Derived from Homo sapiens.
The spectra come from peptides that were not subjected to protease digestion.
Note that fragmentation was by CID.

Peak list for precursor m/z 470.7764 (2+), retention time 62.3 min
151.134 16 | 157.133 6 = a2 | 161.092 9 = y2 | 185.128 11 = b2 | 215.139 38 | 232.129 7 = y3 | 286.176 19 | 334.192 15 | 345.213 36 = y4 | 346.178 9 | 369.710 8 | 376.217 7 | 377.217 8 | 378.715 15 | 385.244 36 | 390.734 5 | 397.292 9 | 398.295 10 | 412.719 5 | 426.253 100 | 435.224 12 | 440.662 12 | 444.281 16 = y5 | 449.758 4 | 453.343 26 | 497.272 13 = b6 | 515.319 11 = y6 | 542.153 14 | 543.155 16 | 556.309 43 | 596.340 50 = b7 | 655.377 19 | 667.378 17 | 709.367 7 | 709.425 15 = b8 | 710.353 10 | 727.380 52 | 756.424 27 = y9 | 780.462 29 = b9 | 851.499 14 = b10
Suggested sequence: ALPGSAVLAAA (confidence 0.99)
Modifications: none
Elemental formula: C42H73N11O13
Error: -0.7 ppm
Share of listed intensity explained: 31%
Backbone bonds with an ion: 7 of 10
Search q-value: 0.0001
Organism: Homo sapiens
Residues the ladder does not order: A1-L2, P3-S5